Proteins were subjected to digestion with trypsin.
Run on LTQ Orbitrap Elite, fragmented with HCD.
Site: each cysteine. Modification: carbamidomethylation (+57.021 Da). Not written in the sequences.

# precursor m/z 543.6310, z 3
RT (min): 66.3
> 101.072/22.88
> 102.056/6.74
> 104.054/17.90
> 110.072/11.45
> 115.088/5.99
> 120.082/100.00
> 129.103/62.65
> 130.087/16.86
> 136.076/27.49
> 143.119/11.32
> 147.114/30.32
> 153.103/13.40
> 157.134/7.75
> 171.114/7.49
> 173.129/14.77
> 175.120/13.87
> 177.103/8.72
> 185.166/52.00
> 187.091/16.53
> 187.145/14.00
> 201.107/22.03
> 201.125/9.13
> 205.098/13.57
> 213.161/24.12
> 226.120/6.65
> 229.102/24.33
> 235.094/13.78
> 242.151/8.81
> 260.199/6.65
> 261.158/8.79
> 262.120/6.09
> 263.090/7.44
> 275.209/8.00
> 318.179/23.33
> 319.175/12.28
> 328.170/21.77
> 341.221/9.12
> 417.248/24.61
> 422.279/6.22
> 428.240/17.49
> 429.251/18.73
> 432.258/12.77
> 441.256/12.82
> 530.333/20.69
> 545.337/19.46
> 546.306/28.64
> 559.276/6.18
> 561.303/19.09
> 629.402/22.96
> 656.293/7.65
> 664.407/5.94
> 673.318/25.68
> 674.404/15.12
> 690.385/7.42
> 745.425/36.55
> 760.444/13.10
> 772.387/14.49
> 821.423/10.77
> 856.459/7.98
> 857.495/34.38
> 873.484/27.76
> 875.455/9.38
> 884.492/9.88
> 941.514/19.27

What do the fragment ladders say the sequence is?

Precursor (3+) at m/z 543.6310: neutral mass 1627.871 Da.

y ladder, starting at 19.018 for water plus a proton, read from the C-terminus:
y1 147.114: +128.096 = K
y2 261.158: +114.044 = N
y3 318.179: +57.021 = G
y4 417.248: +99.069 = V
y5 530.333: +113.085 = L/I
y6 629.402: +99.069 = V
y7 760.444: +131.042 = M
y8 857.495: +97.051 = P
The last y ion falls 771.38 short of MH+, which corresponds to an unassigned stretch

b series, read from the N-terminus, starting from a proton (1.007):
b? 559.276: +558.269 = an unassigned stretch
b? 673.318: +114.042 = N
b? 772.387: +99.069 = V

That gives (558.269 Da)NVPMVLVGNK; these steps do not settle the rest. Mass does not tell L from I, so L stands for either.

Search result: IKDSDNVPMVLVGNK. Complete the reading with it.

IKDSD accounts for the 558.269 gap (calc. 558.265).
The peptide's calculated mass is 1627.860 Da.

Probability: 99%
Fragment annotation:
  147.11 y1 +K
  261.16 y2 +N
  318.18 y3 +G
  417.25 y4 +V
  530.33 y5 +L
  629.40 y6 +V
  760.44 y7 +M
  857.50 y8 +P
  429.25 y8(2+)
  559.28 b5
  673.32 b6 +N
  772.39 b7 +V
  129.10 y1-18
  130.09 y1-17
  656.29 b6-17
  328.17 int(VPM)
  441.26 int(PMVL)
  104.05 imm(M)